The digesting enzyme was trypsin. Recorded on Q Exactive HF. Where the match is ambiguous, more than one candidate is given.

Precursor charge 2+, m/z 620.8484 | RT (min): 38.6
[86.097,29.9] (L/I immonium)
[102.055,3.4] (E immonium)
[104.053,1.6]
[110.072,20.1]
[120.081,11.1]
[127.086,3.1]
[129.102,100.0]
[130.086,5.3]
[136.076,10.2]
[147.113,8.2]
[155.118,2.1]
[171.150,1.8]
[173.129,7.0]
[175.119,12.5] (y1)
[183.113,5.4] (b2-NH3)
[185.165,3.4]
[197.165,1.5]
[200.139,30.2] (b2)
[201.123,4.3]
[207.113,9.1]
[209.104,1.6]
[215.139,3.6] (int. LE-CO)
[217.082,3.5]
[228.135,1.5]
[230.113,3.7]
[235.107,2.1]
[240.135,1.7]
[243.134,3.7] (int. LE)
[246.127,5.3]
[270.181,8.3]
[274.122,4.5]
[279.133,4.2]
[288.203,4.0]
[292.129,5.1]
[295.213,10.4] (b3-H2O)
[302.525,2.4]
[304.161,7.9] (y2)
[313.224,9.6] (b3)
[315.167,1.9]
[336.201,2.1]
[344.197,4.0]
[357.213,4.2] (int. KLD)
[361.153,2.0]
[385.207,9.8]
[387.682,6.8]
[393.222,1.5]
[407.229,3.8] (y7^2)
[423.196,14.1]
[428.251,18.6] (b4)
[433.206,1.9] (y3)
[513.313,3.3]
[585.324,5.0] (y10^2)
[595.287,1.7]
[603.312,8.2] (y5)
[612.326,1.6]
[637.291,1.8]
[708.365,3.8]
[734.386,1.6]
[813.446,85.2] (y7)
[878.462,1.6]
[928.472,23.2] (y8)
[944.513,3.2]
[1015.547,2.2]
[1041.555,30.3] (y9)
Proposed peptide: AKLDPLGLEER
Reliability: secure, 99%
Formula: C54H93N15O18
Monoisotopic mass: 1239.6823 Da
Precursor error: -0.0 ppm
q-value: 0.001
Precursor neutral mass: 1239.682 Da